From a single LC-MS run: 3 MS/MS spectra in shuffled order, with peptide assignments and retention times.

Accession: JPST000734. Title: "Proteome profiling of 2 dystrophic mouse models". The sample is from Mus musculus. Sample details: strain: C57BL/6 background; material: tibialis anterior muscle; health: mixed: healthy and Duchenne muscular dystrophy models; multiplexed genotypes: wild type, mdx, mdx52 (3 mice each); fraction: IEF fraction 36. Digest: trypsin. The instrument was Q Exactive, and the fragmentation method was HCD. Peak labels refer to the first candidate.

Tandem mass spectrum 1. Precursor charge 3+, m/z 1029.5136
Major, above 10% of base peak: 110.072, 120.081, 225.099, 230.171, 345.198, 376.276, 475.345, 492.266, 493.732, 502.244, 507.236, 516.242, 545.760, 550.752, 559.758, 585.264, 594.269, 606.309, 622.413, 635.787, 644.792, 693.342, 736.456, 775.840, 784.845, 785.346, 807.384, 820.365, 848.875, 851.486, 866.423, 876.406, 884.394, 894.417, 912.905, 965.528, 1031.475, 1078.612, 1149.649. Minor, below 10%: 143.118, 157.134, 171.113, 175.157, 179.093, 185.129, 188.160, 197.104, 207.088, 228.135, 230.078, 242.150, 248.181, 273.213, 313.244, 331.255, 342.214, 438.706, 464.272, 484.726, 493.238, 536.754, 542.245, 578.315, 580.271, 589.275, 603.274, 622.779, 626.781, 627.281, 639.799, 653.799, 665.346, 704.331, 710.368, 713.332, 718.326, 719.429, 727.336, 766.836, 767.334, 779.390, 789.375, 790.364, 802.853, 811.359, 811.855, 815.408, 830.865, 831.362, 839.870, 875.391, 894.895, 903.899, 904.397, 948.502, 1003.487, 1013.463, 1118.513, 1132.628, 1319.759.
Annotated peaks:
110.07,imm(H)
120.08,imm(F)
143.12,internal GI-CO
157.13,internal IA-CO
171.11,internal GI
185.13,internal IA
197.10,internal SH-CO
207.09,internal SH-H2O
225.10,internal SH
228.14,internal LN
230.08,internal ND
230.17,intact tag
242.15,internal AGI
345.20,b1
376.28,y1
464.27,a2
475.35,y2
492.27,b2
507.24,b7-H2O++
516.24,b7++
550.75,b8-H2O++
559.76,b8++
578.32,a3
594.27,b9-H2O++
603.27,b9++
606.31,b3
622.41,y3
644.79,b10-H2O++
653.80,b10++
665.35,a4
693.34,b4
718.33,b11-H2O++
719.43,y4-NH3
727.34,b11++
736.46,y4
775.84,b12-H2O++
779.39,a5
784.85,b12++
785.35,b12++ 13C
789.38,b5-H2O
790.36,b5-NH3
807.38,b5
811.36,b13-H2O++
811.86,b13-NH3++
820.37,b13++
839.87,b14-H2O++
848.88,b14++
851.49,y5
866.42,a6
875.39,b15-H2O++
876.41,b6-H2O
884.39,b15++
894.42,b6
903.90,b16-H2O++
904.40,b16-NH3++
912.91,b16++
948.50,y6-NH3
965.53,y6
1003.49,a7
1013.46,b7-H2O
1031.48,b7
1078.61,y7
1118.51,b8
1132.63,y8-NH3
1149.65,y8
1319.76,y10
Putative peptide: (+229.16)-DFNSNSHSSTFDAGAGIALNDNFVK(+229.16) 0.99
Recorded at 49.8 min

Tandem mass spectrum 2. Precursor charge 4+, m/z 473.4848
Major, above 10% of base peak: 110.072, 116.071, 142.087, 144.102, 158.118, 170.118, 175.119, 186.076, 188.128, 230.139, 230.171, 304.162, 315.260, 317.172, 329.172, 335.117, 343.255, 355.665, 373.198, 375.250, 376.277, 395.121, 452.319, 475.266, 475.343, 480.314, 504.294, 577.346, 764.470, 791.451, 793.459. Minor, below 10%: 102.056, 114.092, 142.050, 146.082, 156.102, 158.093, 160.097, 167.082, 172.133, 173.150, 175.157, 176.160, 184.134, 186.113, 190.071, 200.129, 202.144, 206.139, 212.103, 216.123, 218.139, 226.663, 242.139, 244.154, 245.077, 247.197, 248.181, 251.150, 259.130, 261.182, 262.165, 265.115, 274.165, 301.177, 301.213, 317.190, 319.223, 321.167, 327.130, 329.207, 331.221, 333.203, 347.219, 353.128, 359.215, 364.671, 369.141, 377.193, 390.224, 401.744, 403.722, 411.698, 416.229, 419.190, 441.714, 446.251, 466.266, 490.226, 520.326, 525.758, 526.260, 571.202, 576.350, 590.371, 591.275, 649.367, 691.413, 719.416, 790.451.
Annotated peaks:
102.06,imm(E)
110.07,imm(H)
158.09,y1-NH3
175.12,y1
230.17,intact tag
304.16,y2
315.26,a1
327.13,internal PND
343.26,b1
355.67,y6-H2O++
364.67,y6++
403.72,b5++
419.19,y3
452.32,a2
480.31,b2
490.23,y4
525.76,b7++
526.26,b7++ 13C
571.20,internal PNDED
591.28,y5
691.41,b4
Putative peptide: (+229.16)-LHPNDEDIHTAN(+0.98)ER 0.99
Recorded at 19.4 min

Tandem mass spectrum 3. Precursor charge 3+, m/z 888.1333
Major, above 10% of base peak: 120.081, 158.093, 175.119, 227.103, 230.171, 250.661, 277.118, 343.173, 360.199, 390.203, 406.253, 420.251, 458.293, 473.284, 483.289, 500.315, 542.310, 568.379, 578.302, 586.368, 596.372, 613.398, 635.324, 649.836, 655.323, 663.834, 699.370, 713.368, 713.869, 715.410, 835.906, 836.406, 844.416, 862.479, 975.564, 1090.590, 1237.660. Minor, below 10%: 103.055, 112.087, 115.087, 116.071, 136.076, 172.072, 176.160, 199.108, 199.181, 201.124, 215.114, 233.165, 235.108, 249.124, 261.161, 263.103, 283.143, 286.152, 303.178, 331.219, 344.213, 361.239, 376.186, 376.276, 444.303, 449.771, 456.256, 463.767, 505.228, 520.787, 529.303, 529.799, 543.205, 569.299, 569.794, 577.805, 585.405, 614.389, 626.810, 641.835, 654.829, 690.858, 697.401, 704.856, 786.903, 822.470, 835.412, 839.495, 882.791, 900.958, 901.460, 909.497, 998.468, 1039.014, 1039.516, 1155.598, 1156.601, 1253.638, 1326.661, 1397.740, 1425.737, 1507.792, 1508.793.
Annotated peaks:
112.09,imm(R-NH3)
120.08,imm(F)
158.09,y1-NH3
172.07,internal NG
175.12,y1
199.11,internal PE-CO
227.10,internal PE
230.17,intact tag
233.17,internal IF-CO
235.11,internal FD-CO
249.12,internal FE-CO
250.66,b2++
261.16,internal IF
263.10,internal FD
277.12,internal FE
286.15,y3-NH3
303.18,y3
343.17,y4-NH3
344.21,b1
360.20,y4
376.19,internal FDI
390.20,internal IFE
420.25,b5++
456.26,y5-NH3
463.77,b6++
473.28,y5
483.29,b2-NH3
500.32,b2
505.23,internal DIFE
520.79,b8++
543.21,internal PESGGD
569.30,b9-H2O++
569.79,b9-NH3++
578.30,b9++
585.41,a3
586.37,y6
596.37,b3-NH3
613.40,b3
626.81,b10-NH3++
635.32,b10++
654.83,b11-H2O++
655.32,b11-NH3++
663.83,b11++
697.40,y7-H2O
704.86,b12-NH3++
713.37,b12++
713.87,b12++ 13C
715.41,y7
786.90,b13++
822.47,b5-NH3
835.41,b14-H2O++
835.91,b14-NH3++
836.41,b14-NH3++ 13C
839.50,b5
844.42,b14++
862.48,y8
900.96,b15++
901.46,b15++ 13C
909.50,b6-NH3
975.56,y9
1039.01,b17++
1039.52,b17++ 13C
1090.59,y10
1155.60,b9
1156.60,b9 13C
1237.66,y11
1326.66,b11
1397.74,a12
1425.74,b12
1507.79,y14
1508.79,y14 13C
Putative peptide: (+229.16)-NRIPESGGDNGVFDIFELIGGAR 0.99
Recorded at 59.3 min